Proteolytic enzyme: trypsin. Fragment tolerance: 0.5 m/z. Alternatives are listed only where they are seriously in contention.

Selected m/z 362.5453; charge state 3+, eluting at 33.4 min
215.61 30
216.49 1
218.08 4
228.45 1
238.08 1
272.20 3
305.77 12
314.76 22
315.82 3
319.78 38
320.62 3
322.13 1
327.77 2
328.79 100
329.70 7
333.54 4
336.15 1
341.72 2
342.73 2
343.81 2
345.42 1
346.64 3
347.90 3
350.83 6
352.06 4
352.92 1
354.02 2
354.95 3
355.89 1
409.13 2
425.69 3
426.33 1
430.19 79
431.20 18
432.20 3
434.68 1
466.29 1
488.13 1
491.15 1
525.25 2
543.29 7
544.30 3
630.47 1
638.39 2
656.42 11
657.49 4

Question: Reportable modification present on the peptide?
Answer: No, none to report.

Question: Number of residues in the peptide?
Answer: 10 residues in total.

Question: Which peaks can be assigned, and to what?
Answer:
218.08 y2
430.19 y4
215.61 y4^2+
656.42 b6
328.79 b6^2+
319.78 b6-H2O^2+
431.20 y4 M+1
657.49 b6 M+1

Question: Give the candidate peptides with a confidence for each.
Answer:
1. KVVESLPDAK, firm